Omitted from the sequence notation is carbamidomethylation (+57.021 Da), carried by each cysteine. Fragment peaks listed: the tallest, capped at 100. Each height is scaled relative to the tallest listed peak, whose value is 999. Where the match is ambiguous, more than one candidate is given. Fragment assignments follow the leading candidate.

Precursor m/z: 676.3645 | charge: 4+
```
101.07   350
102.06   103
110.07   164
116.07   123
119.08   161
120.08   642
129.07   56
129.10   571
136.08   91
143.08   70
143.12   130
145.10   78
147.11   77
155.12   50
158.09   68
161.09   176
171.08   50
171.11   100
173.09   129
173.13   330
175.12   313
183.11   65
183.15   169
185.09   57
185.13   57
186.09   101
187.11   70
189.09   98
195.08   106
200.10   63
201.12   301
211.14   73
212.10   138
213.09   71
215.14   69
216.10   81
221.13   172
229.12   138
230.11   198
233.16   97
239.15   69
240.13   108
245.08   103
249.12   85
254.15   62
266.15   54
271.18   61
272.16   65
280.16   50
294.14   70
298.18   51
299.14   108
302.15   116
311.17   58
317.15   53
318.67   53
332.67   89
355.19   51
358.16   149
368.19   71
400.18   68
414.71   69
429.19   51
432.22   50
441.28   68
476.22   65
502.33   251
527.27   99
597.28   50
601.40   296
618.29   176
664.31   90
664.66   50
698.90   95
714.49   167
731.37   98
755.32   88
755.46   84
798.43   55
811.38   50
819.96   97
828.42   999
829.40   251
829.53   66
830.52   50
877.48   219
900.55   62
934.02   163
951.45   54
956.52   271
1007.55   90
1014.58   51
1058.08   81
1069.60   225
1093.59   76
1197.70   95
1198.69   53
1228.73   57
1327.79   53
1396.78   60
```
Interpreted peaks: y1 (175.12); y3 (432.22); y5 (618.29); y6 (731.37); y7 (828.42); y7++ (414.71); y8 (956.52); y9 (1069.60); y10 (1197.70); y12 (1396.78); y12++ (698.90); y14++ (819.96); y15++ (877.48); y16++ (934.02); y17++ (1007.55); y18++ (1058.08); y19++ (1093.59); b2 (189.09); b3 (317.15); y1-NH3 (158.09); b2-H2O (171.08); b3-H2O (299.14); b4-H2O (400.18); a2 (161.09); internal TVA-H2O (254.15); internal TVA (272.16); internal LDE (358.16); internal LAQK (441.28); imm(Q) (101.07); imm(E) (102.06); imm(F) (120.08)
Top hit: TSQTVATFLDELAQKLKPLGEQER (confidence 99%)
Modified residues: none; Chemical formula: C118H196N32O40; Error: +0.1 ppm; Intensity explained: 42%; Bonds covered: 17 of 23; Protein match: Thimet oligopeptidase (THOP1, P52888); Residues: 287-310; Organism: Homo sapiens; Observed mass: 2701.429 Da; Order not fixed by the main ion series: T1-S2, T4-V5, E11-L12, A13-Q14, G20-E21, Q22-E23

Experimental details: The biological material was derived from Homo sapiens. Sample details: material: peripheral blood mononuclear cells; treatment: inflammatory stimulation; extract: cytoplasmic protein fraction; method: Q Exactive, shotgun LC-MS/MS. Peptides were generated by digestion with trypsin. Fragmentation mode: HCD.